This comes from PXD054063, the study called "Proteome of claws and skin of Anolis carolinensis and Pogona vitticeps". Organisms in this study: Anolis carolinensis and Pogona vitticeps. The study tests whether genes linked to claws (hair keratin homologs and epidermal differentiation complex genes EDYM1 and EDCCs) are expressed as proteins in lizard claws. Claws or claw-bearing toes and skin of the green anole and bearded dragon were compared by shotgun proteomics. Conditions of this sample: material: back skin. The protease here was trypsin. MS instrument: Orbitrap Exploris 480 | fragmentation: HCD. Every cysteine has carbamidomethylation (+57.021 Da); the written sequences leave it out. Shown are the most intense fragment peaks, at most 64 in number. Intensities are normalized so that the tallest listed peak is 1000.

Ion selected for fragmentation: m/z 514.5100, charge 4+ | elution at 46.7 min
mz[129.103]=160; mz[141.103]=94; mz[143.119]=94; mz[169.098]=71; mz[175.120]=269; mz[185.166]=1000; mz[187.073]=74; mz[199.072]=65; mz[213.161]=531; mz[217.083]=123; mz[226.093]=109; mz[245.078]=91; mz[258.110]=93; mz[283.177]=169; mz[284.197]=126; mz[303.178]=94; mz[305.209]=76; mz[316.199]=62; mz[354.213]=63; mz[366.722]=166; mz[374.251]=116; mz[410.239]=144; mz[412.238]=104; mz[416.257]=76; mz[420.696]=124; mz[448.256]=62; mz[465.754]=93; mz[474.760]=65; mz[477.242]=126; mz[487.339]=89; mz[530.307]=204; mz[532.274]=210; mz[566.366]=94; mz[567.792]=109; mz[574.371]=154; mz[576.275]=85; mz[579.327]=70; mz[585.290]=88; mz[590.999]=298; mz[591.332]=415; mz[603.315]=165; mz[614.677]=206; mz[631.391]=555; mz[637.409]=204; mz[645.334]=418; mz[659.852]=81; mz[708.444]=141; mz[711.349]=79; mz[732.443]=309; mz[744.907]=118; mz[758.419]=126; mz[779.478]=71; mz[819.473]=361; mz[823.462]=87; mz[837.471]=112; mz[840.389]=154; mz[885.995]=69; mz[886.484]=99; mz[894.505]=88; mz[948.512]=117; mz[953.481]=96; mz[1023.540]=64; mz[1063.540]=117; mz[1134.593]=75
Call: KHADSTAELSEQIDNLQR, probability 0.99
Protein: Myosin-3 (LOC110075072, A0ABM5FM89)
Location: 1234-1251
Protein's organism: Pogona vitticeps
Marked peaks: 175.120 [y1], 303.178 [y2], 416.257 [y3], 530.307 [y4], 645.334 [y5], 758.419 [y6], 886.484 [y7], 711.349 [b7], 840.389 [b8], 420.696 [b8(2+)], 953.481 [b9], 477.242 [b9(2+)], 585.290 [b11(2+)], 576.275 [b11-H2O(2+)]
Likely also present: IVAPGKGILAADESTGSIAKR (4+), giving 213.161 [b2], 284.197 [b3], 374.251 [y3], 487.339 [y4], 566.366 [b6], 574.371 [y5], 631.391 [y6], 732.443 [y7], 819.473 [y8], 948.512 [y9], 1063.540 [y10]